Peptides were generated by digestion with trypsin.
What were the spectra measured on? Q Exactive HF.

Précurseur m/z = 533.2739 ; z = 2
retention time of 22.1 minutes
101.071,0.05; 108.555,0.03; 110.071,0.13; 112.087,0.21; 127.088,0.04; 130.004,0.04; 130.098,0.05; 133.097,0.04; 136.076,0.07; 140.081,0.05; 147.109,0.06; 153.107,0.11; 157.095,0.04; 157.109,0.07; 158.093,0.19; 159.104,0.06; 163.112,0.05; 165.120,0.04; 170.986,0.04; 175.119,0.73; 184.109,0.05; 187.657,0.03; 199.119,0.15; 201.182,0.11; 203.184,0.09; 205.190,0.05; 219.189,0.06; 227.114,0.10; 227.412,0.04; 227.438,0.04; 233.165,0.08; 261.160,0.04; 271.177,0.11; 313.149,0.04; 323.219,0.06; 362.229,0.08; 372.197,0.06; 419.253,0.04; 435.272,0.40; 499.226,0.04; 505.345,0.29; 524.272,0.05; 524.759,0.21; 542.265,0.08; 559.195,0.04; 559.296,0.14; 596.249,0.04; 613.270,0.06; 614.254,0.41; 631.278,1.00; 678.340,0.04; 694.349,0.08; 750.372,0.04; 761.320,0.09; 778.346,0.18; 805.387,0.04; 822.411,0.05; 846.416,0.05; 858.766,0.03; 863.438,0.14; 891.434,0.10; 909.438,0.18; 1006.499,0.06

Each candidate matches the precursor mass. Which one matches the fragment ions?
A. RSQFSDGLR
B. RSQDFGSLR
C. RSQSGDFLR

RSQSGDFLR, candidate C. Ion types: b and y; matched: 7 for A, 7 for B and 9 for C.

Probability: 0.99
Fragment ions: 631.278: b6, 175.119: y1, 614.254: b6-NH3, 435.272: y3, 524.759: p-NH3(2+), 112.087: immonium R-NH3, 158.093: y1-NH3, 778.346: b7, 909.438: y8, 863.438: a8, 271.177: y2-NH3, 891.434: b8, 227.114: b2-NH3, 761.320: b7-NH3, 694.349: y6, 233.165: internal FL-CO, 157.109: y1-H2O, 372.197: b3, 613.270: b6-H2O, 822.411: y7, 524.272: p-H2O(2+), 101.071: immonium Q, 261.160: internal FL, 805.387: y7-NH3, 499.226: b5-NH3